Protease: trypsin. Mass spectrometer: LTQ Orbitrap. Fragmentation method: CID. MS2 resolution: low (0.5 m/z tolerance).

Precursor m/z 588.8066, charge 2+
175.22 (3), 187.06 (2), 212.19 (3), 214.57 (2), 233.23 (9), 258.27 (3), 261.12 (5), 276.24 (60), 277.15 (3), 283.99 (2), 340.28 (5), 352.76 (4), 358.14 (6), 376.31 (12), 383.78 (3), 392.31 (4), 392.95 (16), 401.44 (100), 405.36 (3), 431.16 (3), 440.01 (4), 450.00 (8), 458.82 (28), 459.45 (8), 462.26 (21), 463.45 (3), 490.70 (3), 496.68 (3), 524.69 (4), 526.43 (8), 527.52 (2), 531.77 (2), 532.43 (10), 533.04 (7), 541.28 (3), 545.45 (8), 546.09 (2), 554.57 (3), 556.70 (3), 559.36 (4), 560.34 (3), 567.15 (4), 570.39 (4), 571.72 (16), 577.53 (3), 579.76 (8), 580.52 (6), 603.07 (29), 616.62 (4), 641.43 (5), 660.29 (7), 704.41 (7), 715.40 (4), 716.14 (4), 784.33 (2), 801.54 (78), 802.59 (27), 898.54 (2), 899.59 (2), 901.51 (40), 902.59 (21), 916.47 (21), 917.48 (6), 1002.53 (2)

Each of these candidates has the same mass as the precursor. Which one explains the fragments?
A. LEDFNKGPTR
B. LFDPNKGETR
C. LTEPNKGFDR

Chosen: B (LFDPNKGETR). Matched b and y ions: 6 for A, 17 for B and 3 for C.

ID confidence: 0.99
Peak identities:
y1 175.22
a2 233.23
y2-H2O 258.27
y2 276.24
y6^2+ 352.76
b3-H2O 358.14
b3 376.31
y7^2+ 401.44
y3 405.36
y8-H2O^2+ 450.00
y8^2+ 458.82
y4 462.26
y4 iso1 463.45
y9^2+ 532.43
a5 559.36
b5-NH3 570.39
y6 704.41
b6 715.40
y7 801.54
y7 iso1 802.59
y8-H2O 898.54
b8 901.51
b8 iso1 902.59
y8 916.47
y8 iso1 917.48
b9 1002.53